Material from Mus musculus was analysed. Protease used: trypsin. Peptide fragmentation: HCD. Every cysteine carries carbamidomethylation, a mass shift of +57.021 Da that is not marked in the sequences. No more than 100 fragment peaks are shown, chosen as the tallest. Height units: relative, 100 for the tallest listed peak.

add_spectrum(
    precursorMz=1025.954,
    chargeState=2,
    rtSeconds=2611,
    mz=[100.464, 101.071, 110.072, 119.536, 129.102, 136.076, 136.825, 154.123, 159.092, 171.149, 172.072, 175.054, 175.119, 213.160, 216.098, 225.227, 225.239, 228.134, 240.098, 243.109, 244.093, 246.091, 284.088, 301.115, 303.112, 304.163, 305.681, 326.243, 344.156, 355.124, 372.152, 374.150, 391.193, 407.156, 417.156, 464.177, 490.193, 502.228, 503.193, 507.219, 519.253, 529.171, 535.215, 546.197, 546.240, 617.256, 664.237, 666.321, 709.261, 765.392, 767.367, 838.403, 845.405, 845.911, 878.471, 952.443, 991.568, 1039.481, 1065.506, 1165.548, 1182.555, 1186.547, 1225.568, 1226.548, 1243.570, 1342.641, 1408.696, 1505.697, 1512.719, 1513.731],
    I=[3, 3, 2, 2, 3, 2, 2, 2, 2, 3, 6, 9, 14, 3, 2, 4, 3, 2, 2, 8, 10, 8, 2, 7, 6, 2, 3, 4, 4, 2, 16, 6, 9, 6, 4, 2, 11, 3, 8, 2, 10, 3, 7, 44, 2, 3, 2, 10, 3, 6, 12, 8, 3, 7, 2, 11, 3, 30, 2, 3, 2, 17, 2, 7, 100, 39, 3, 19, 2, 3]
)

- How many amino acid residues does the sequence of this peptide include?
  Its length is 18 residues.

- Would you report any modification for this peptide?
  Yes. On the peptide: carbamylation on the N-terminus.

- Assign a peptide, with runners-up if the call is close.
  (+43.01)-MAGNEYVGFSNATFQSER - highly likely, 90%

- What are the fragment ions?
  imm(Q) 101.071; imm(Y) 136.076; int(GN) 172.072; b1 175.054; y1 175.119; int(QS) 216.098; int(AGN) 243.109; int(NE) 244.093; b2 246.091; int(GNE) 301.115; b3 303.112; y2 304.163; int(AGNE) 372.152; y3 391.193; int(NEY) 407.156; b4 417.156; int(GNEY) 464.177; y4-NH3 502.228; y4 519.253; b5-NH3 529.171; b5 546.197; y5 666.321; b6 709.261; y6 767.367; y7 838.403; y8 952.443; y9 1039.481; y10 1186.547; y11-H2O 1225.568; y11-NH3 1226.548; y11 1243.570; y12 1342.641; y13 1505.697

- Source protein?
  Glutaminase kidney isoform, mitochondrial (Gls, D3Z7P3), residues 370 to 387.

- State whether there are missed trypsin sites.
  Missed cleavages: none.